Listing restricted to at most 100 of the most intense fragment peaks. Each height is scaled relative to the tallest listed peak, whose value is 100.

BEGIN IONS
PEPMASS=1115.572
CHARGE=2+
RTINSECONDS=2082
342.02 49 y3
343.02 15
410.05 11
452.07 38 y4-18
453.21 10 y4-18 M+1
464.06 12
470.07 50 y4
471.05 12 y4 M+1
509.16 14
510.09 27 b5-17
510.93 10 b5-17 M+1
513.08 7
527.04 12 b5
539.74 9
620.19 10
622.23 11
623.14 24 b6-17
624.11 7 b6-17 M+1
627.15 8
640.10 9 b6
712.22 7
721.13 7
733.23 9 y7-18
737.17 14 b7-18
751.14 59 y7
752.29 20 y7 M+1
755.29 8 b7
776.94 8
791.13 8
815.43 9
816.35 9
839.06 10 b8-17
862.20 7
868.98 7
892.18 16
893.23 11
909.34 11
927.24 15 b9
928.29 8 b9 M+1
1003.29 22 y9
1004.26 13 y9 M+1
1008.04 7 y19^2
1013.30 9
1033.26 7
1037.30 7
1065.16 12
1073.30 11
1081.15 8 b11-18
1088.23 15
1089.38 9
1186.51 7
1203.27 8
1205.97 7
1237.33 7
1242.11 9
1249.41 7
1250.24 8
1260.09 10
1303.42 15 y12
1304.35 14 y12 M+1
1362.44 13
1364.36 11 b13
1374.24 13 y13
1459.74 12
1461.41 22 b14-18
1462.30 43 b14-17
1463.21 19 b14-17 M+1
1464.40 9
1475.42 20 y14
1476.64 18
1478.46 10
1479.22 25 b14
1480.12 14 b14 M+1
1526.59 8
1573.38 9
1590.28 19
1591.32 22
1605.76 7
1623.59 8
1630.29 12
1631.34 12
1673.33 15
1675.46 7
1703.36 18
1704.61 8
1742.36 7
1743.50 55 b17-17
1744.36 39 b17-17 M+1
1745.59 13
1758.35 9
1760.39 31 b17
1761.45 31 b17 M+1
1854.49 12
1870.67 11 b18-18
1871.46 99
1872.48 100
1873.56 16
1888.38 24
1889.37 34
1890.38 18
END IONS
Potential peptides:
- QSPVDIDTATAQHDPALQPLL - 99%
Modifications: none
Formula: C97H156N26O34
Calculated mass: 2229.1277 Da
Share of listed intensity explained: 48%
Cleavages seen: 11 of 20
Cleavage: one end was not made by the enzyme
Order taken from the database: Q1-S2, P3-D5, T10-Q12, P15-L17, P19-L21

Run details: Organism(s): Mus musculus. The protease used was trypsin. Measured on LTQ Orbitrap Velos. Fragment tolerance: 0.5 m/z.